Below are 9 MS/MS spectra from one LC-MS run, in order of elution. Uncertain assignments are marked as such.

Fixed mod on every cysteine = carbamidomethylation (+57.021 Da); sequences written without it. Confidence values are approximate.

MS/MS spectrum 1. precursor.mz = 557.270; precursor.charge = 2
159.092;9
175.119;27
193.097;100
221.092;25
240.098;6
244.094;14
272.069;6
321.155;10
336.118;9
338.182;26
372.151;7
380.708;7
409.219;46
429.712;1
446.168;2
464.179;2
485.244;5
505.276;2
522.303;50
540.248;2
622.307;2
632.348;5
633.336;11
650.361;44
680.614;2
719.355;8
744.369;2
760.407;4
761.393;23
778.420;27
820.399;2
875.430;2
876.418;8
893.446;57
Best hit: GYDQQLAYR
Reliability: 99%
Matched intensity: 89% | Observed mass: 1112.525 Da
Labelled peaks: 175.12 = y1, 193.10 = a2, 221.09 = b2, 244.09 = DQ internal, 321.16 = y2-NH3, 336.12 = b3, 338.18 = y2, 372.15 = DQQ internal, 409.22 = y3, 446.17 = b4-H2O, 464.18 = b4, 505.28 = y4-NH3, 522.30 = y4, 633.34 = y5-NH3, 650.36 = y5, 761.39 = y6-NH3, 778.42 = y6, 875.43 = y7-H2O, 876.42 = y7-NH3, 893.45 = y7

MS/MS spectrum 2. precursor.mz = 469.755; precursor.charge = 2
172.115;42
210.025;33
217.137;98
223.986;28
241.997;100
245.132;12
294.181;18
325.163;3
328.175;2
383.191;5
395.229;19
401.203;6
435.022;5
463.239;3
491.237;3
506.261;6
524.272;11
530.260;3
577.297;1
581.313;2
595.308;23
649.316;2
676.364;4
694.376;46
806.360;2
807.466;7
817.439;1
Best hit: MIVAETFK
Reliability: 99%
Matched intensity: 52% | Observed mass: 937.495 Da
Labelled peaks: 217.14 = a2, 245.13 = b2, 294.18 = y2, 395.23 = y3, 401.20 = VAET internal, 506.26 = y4-H2O, 524.27 = y4, 577.30 = y5-H2O, 595.31 = y5, 676.36 = y6-H2O, 694.38 = y6, 807.47 = y7

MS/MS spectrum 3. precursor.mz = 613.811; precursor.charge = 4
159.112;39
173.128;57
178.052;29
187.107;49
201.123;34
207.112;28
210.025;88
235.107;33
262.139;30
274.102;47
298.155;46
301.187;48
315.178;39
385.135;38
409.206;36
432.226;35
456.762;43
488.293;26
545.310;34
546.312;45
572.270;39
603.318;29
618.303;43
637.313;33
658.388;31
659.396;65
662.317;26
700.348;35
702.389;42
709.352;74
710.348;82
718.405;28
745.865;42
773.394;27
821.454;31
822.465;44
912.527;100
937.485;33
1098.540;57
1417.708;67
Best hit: QKGEGVSLYAPSHGLQEVYFDK
Reliability: 90%
Matched intensity: 19% | Observed mass: 2451.215 Da
Labelled peaks: 262.14 = y2, 409.21 = y3, 572.27 = y4, 618.30 = y10++, 710.35 = y12++, 745.87 = y13++, 1098.54 = y9
Probable second peptide in the scan: EGTDYLIMGPK [z=2] - 301.19 = y3, 432.23 = y4, 545.31 = y5, 821.45 = y7

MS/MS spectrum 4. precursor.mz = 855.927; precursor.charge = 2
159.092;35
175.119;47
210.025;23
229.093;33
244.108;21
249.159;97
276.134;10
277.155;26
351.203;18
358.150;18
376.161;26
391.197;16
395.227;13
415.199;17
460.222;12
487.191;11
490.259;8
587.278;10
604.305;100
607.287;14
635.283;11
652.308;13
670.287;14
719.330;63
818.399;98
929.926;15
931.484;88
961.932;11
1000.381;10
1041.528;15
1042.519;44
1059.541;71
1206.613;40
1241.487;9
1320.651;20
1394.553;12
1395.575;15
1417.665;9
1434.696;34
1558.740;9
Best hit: YINNFQIVDNLSDR
Reliability: 99%
Matched intensity: 76% | Observed mass: 1709.839 Da
Labelled peaks: 175.12 = y1, 229.09 = NN internal, 249.16 = a2, 276.13 = FQ internal, 277.16 = b2, 376.16 = NNF internal, 391.20 = b3, 490.26 = y4, 587.28 = y5-NH3, 604.31 = y5, 635.28 = b5-NH3, 652.31 = b5, 719.33 = y6, 818.40 = y7, 931.48 = y8, 1041.53 = y9-H2O, 1042.52 = y9-NH3, 1059.54 = y9, 1206.61 = y10, 1320.65 = y11, 1417.67 = y12-NH3, 1434.70 = y12

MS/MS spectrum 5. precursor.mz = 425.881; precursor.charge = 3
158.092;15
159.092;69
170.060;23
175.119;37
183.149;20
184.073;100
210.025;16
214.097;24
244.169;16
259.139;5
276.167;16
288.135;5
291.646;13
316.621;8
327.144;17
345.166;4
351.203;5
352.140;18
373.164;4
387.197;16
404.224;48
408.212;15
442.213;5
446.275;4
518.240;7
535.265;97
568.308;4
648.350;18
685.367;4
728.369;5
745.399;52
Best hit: GTWWPLMQTR
Reliability: 99%
Matched intensity: 59% | Observed mass: 1274.621 Da
Labelled peaks: 158.09 = y1-NH3, 159.09 = W immonium, 175.12 = y1, 259.14 = y2-NH3, 276.17 = y2, 288.14 = TW internal, 327.14 = b3-H2O, 373.16 = WW internal, 387.20 = y3-NH3, 404.22 = y3, 518.24 = y4-NH3, 535.27 = y4, 648.35 = y5, 728.37 = y6-NH3, 745.40 = y6

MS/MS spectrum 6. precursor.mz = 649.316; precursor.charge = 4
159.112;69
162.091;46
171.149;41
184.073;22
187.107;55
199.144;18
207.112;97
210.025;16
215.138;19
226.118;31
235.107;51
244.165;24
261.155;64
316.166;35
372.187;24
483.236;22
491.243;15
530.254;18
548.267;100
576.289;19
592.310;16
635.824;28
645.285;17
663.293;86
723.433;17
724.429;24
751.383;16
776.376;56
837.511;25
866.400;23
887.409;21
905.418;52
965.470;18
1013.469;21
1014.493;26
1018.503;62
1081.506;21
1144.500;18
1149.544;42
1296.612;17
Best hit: FSVVDQEKIDHFMLELDGTENK
Reliability: 99%
Matched intensity: 68% | Observed mass: 2593.235 Da
Labelled peaks: 159.11 = SV-CO internal, 171.15 = VV-CO internal, 187.11 = SV internal, 199.14 = VV internal, 207.11 = a2, 235.11 = b2, 261.16 = y2, 316.17 = b3-H2O, 372.19 = y3-H2O, 491.24 = y4, 548.27 = b5, 645.29 = y6-H2O, 663.29 = y6, 776.38 = y7, 887.41 = y8-H2O, 905.42 = y8, 1018.50 = y9, 1081.51 = y18++, 1149.54 = y10, 1296.61 = y11

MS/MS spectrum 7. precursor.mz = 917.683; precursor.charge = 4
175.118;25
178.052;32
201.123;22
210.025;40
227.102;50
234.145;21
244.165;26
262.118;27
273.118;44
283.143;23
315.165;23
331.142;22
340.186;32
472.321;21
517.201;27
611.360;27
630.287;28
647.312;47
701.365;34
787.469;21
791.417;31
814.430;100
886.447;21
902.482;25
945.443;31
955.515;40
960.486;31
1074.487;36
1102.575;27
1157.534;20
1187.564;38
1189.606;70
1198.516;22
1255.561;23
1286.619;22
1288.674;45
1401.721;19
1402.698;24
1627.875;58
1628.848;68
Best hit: LSNVNQMEHGETGVVFYLTM(ox)DVLETDCHVVSK
Reliability: 30%
Alternative assignments: LSNVNQM(ox)EHGETGVVFYLTMDVLETDCHVVSK - 30%; something else - 40%
Localization is not certain.
Observed mass: 3666.703 Da
Labelled peaks for the leading candidate: 201.12 = b2, 234.15 = y2, 315.17 = b3, 945.44 = y8, 1074.49 = y9, 1187.56 = y10

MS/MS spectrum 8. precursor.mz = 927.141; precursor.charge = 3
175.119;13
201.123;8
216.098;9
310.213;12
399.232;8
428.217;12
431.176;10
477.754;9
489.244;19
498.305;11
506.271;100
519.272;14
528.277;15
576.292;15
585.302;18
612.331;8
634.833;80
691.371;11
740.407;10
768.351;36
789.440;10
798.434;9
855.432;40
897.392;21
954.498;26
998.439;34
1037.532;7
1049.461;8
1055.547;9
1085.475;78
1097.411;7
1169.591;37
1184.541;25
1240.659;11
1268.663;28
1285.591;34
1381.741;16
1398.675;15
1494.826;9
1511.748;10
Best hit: RLEVGGQDVTNVLLTVSTEMMPSFR
Reliability: 99%
Matched intensity: 95% | Observed mass: 2778.401 Da
Labelled peaks: 175.12 = y1, 201.12 = VT internal, 216.10 = TN internal, 399.23 = b3, 428.22 = b8++, 477.75 = b9++, 489.24 = y4-NH3, 498.31 = b4, 506.27 = y4, 519.27 = b10-H2O++, 528.28 = b10++, 576.29 = b11-H2O++, 585.30 = b11++, 634.83 = b12++, 691.37 = b13++, 740.41 = b7, 768.35 = y6, 789.44 = b15-H2O++, 798.43 = b15++, 855.43 = b8, 897.39 = y7, 954.50 = b9, 998.44 = y8, 1037.53 = b10-H2O, 1055.55 = b10, 1085.48 = y9, 1169.59 = b11, 1184.54 = y10, 1240.66 = a12, 1268.66 = b12, 1285.59 = y11, 1381.74 = b13, 1398.68 = y12, 1494.83 = b14, 1511.75 = y13

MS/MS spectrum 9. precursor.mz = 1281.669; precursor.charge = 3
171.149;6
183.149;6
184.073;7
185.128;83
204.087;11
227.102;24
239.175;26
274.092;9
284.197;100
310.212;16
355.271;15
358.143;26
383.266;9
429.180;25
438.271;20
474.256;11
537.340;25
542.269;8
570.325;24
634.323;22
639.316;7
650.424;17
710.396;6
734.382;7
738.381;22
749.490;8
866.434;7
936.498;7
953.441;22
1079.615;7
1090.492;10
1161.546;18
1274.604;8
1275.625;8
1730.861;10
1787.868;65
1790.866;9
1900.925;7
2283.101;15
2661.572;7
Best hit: LAVVPEM(ox)APVVQVLVYSMLPSETVIAHSMNFPTEK
Reliability: 70%
Alternative assignments: LAVVPEMAPVVQVLVYSM(ox)LPSETVIAHSMNFPTEK - 15%
Localization is not certain.
Observed mass: 3841.985 Da
Labelled peaks for the leading candidate: 185.13 = b2, 227.10 = PE internal, 284.20 = b3, 355.27 = a4, 383.27 = b4, 474.26 = y4, 738.38 = b7-H2O, 953.44 = y8, 1090.49 = y9, 1161.55 = y10, 1274.60 = y11, 1730.86 = y31++, 1787.87 = y16, 1900.93 = y17

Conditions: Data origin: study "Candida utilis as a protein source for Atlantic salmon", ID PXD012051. Sample species: Salmo salar. Atlantic salmon were fed a fishmeal control diet or diets with soybean meal and/or Candida utilis yeast to study distal intestine responses and plasma proteome changes. Plasma from four fish per diet (fishmeal, soybean meal, soybean meal plus 200 g/kg C. utilis, fishmeal plus 200 g/kg C. utilis) was sampled after 30 days of feeding and analysed by label-free proteomics. Sample details: material: blood plasma. Cleaved with trypsin. The data come from Q Exactive.